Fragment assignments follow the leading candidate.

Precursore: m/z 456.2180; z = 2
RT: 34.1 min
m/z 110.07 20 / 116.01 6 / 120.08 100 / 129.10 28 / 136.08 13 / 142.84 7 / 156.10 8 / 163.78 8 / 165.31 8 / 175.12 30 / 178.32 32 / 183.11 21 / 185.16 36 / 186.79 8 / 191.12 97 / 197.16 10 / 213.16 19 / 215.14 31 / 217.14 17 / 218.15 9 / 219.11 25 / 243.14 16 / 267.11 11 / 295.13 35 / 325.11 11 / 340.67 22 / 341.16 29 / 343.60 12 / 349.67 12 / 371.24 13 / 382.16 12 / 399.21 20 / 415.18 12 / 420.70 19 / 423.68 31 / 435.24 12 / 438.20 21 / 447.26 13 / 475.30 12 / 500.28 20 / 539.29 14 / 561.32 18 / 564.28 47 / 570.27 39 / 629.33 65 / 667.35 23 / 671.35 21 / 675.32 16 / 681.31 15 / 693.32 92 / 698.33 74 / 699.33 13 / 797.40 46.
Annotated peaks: {"175.12": "y1", "435.24": "y3", "564.28": "y4", "693.32": "y5", "420.70": "y6^2", "219.11": "b2", "371.24": "y3-CH4SO", "500.28": "y4-CH4SO", "629.33": "y5-CH4SO", "675.32": "y5-H2O", "191.12": "a2", "120.08": "immonium F"}
ID: AFEELM(ox)R
Certainty: 98%
Modifications: oxidation on M6
Formula: C39H62N10O13S
Intensity explained: 40%
Bond coverage: 5 of 6
Precursor neutral mass: 910.421 Da

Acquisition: Species in the dataset: Yarrowia lipolytica and Rhodotorula toruloides. Recorded for this sample: strain: IFO0880; material: cells; method: label-free data-dependent acquisition, Orbitrap Fusion Lumos. The sample was digested using trypsin. Fragmentation = HCD.